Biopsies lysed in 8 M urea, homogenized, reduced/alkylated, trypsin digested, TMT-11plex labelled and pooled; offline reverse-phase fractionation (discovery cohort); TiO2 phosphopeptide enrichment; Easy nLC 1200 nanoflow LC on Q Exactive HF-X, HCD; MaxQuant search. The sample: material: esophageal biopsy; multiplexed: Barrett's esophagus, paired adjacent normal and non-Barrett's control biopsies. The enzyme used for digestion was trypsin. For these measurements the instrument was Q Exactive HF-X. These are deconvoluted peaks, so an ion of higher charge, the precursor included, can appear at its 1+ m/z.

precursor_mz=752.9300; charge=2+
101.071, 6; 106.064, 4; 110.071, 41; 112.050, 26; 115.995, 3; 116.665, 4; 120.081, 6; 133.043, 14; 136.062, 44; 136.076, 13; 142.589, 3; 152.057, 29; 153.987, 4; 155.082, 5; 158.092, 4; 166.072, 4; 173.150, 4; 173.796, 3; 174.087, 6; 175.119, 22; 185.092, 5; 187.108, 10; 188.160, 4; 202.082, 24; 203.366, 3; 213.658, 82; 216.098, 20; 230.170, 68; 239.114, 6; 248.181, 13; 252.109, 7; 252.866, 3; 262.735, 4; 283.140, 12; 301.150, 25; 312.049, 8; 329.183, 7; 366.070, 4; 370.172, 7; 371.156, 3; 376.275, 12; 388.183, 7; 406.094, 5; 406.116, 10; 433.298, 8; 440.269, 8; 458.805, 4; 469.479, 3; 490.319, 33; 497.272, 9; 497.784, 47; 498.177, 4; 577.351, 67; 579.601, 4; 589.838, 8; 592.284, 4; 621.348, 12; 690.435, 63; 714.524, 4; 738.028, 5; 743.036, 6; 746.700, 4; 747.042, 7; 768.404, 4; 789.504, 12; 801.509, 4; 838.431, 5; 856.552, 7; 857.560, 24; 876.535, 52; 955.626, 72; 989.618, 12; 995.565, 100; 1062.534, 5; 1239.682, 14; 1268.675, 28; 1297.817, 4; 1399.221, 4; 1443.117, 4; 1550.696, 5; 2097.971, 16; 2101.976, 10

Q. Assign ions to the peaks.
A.
376.275  y1 +K(tmt)
433.298  y2 +G
490.319  y3 +G
577.351  y4 +S
690.435  y5 +L
789.504  y6 +V
876.535  y7 +S
989.618  y8 +I
202.082  b2 +NS
301.150  b3 +V
388.183  b4 +S
283.140  b3-H2O
370.172  b4-H2O
371.156  b4-NH3
174.087  a2
329.183  internal SQI
101.071  Q immonium
230.170  cleaved tag

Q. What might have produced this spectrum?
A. NSVSQISVLSGGK(tmt)
Conf.: 99%